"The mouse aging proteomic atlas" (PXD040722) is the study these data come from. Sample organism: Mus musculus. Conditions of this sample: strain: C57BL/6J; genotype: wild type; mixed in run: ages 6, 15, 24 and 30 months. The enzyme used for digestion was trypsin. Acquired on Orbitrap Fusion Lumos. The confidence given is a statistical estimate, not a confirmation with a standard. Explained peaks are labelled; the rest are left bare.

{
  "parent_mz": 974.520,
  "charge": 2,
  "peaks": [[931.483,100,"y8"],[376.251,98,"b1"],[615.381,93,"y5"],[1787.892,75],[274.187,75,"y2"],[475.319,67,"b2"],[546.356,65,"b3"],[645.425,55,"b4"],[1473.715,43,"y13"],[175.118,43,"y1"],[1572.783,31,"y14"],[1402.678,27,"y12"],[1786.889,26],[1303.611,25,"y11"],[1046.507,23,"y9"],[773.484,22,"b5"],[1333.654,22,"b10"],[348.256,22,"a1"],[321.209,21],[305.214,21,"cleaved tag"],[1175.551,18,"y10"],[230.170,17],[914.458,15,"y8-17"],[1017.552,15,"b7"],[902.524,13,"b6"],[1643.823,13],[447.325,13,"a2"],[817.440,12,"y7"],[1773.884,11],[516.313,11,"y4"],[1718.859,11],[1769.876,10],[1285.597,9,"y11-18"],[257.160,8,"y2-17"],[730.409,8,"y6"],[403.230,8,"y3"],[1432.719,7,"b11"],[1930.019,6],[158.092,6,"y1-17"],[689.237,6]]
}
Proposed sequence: [TMTpro]-AVAVQEDNSDVIEVR
Match probability: 0.99
Modifications: a TMTpro tag on the N-terminus; Formula: C76[13C]7H139N21[15N]2O30; Calculated mass: 1947.0234 Da; Explained intensity: 83%; Bonds covered: 14 of 14; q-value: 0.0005; Organism: Mus musculus; Specificity: one end was not made by the enzyme; Order not shown by the fragments: none